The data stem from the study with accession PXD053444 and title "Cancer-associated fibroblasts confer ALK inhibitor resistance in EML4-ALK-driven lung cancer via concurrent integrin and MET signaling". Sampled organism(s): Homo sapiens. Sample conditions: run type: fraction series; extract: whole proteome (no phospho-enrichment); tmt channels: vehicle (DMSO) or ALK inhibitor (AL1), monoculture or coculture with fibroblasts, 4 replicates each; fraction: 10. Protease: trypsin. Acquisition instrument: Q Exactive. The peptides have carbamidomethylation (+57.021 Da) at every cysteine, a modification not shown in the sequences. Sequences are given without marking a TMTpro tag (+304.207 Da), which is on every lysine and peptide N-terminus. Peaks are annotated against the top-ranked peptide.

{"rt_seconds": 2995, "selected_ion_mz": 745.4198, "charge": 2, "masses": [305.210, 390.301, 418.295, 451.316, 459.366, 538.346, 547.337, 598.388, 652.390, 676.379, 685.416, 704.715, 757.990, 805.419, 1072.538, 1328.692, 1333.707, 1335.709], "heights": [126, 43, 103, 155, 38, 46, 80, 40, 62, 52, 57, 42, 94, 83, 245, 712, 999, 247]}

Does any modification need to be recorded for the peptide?
Nope.

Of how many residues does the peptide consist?
Residues: 7.

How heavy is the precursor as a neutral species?
Result 1488.825 Da; calc: (m/z − 1.00728) × 2.

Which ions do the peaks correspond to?
451.316	y1 +K
598.388	y2 +F
685.416	y3 +S
1072.538	y6 +EEE
418.295	b1 +L
547.337	b2 +E
676.379	b3 +E
805.419	b4 +E
390.301	a1
305.210	intact tag

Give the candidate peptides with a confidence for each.
LEEESFK (confidence 99%)